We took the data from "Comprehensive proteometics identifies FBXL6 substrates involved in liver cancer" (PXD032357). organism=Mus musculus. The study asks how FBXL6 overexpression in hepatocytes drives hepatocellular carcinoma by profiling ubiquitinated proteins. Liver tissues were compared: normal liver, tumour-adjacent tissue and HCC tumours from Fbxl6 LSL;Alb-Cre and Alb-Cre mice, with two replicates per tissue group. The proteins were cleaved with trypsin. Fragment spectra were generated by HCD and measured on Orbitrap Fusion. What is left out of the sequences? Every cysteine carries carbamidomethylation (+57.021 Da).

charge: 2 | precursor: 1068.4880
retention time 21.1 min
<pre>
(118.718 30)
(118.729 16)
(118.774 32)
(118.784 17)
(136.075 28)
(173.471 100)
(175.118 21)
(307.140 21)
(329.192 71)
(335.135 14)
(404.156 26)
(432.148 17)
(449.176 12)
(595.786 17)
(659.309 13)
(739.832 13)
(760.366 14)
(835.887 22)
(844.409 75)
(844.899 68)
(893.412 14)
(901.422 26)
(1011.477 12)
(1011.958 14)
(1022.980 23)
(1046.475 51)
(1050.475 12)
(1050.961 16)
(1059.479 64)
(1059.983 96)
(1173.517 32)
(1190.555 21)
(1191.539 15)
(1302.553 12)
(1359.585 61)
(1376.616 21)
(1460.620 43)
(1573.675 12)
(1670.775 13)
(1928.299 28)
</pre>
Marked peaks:
mz,ion
136.075,imm. Y
175.118,y1
307.140,a4
329.192,y3
335.135,b4
432.148,b5-NH3
449.176,b5
595.786,y11++
659.309,b7
760.366,b8
835.887,y16-NH3++
844.409,y16++
901.422,y17++
1011.477,y19++
1059.479,parent-H2O++
1059.983,parent-NH3++
1173.517,y11-NH3
1190.555,y11
1302.553,y12-NH3
1359.585,y13-NH3
1376.616,y13
1460.620,y14-NH3
1670.775,y16-NH3
ID: GGGYNPLTGEGGGTCSWRPGR (prob. 0.90)
Monoisotopic mass: 2134.9603 Da | Matched intensity: 60% | Bonds covered: 8 of 20 | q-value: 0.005 | Organism: Mus musculus | Precursor neutral mass: 2134.961 Da